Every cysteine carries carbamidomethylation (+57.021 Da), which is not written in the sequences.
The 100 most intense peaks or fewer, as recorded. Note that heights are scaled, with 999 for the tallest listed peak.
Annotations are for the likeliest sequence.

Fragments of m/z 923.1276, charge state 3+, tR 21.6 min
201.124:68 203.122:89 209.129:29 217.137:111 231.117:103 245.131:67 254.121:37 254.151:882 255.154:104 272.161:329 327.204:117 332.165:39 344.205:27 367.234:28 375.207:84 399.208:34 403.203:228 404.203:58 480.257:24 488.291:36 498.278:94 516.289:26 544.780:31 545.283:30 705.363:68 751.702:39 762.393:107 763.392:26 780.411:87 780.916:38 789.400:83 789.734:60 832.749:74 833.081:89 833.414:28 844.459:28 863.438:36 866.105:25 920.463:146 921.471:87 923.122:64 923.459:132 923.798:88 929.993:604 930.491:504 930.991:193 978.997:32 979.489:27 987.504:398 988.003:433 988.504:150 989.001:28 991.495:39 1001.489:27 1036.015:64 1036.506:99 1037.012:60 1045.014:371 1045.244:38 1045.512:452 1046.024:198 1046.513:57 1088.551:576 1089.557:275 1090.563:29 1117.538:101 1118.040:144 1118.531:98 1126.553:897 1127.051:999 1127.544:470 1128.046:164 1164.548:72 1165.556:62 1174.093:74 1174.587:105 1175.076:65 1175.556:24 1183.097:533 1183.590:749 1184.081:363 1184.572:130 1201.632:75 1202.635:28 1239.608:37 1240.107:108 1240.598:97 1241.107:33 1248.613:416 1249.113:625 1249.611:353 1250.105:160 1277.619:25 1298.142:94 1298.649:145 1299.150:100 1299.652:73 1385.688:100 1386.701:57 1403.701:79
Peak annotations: 480.257 is y4, 705.363 is y6, 762.393 is y7, 863.438 is y8, 920.463 is y9, 991.495 is y10, 1088.551 is y11, 544.780 is y11 2+, 1201.632 is y12, 1403.701 is y13, 780.411 is y14 2+, 844.459 is y15 2+, 929.993 is y17 2+, 987.504 is y18 2+, 1045.014 is y19 2+, 1126.553 is y20 2+, 1183.097 is y21 2+, 1248.613 is y22 2+, 832.749 is y22 3+, 1298.142 is y23 2+, 272.161 is b3, 403.203 is b4, 516.289 is b5, 1385.688 is y13-H2O, 978.997 is y18-NH3 2+, 1036.015 is y19-H2O 2+, 1036.506 is y19-NH3 2+, 1117.538 is y20-H2O 2+, 1174.093 is y21-H2O 2+, 1239.608 is y22-H2O 2+, 1240.107 is y22-NH3 2+, 254.151 is b3-H2O, 498.278 is b5-H2O, 375.207 is a4, 488.291 is a5, 201.124 is internal-TV, 203.122 is internal-VM-CO, 217.137 is internal-ML-CO, 231.117 is internal-VM, 245.131 is internal-ML, 332.165 is internal-TVM, 255.154 is b3-H2O 13C, 404.203 is b4 13C, 545.283 is y11 2+ 13C, 763.392 is y7 13C, 780.916 is y14 2+ 13C, 833.081 is y22 3+ 13C, 833.414 is y22 3+ 13C2, 921.471 is y9 13C, 930.491 is y17 2+ 13C, 930.991 is y17 2+ 13C2, 988.003 is y18 2+ 13C, 988.504 is y18 2+ 13C2, 989.001 is y18 2+ 13C3, 1037.012 is y19-NH3 2+ 13C, 1045.512 is y19 2+ 13C, 1089.557 is y11 13C, 1090.563 is y11 13C2, 1118.040 is y20-H2O 2+ 13C, 1127.051 is y20 2+ 13C, 1127.544 is y20 2+ 13C2, 1128.046 is y20 2+ 13C3, 1174.587 is y21-H2O 2+ 13C, 1183.590 is y21 2+ 13C, 1202.635 is y12 13C, 1240.598 is y22-NH3 2+ 13C, 1241.107 is y22-NH3 2+ 13C2, 1249.113 is y22 2+ 13C, 1249.611 is y22 2+ 13C2, 1250.105 is y22 2+ 13C3, 1298.649 is y23 2+ 13C, 1299.150 is y23 2+ 13C2, 1299.652 is y23 2+ 13C3, 1386.701 is y13-H2O 13C
Suggested sequence: ATVMLYDDGNKRW[Oxidation]LPAGTGPQAFSR, probability 99%
Modifications: oxidation on W13
Formula: C122H187N35O37S
Theoretical neutral mass: 2766.3548 Da
Precursor error: +2.2 ppm
Matched intensity: 88%
From protein: Vasodilator-stimulated phosphoprotein (VASP, P50552)
Position in protein: 11-35
Organism: Homo sapiens

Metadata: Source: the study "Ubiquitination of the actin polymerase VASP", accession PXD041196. The sample analysed here came from Homo sapiens. Myc-VASP immunoprecipitated from HEK293 cells, SDS-PAGE band excised, reduced, alkylated, in-gel digested with ArgC or trypsin, C18 desalted; Easy nLC 1200 with PepMap C18, 45 min gradient, Q Exactive HF DDA top15 HCD. Sample details: strain: HEK293; material: immunoprecipitated Myc-VASP gel band; genotype: overexpression of Myc-tagged human VASP; treatment: MG-132; dose: 10 µM; time: 1 h; extract: Myc immunoprecipitation. Digestion enzyme: trypsin. MS instrument: Q Exactive HF | fragmentation: HCD.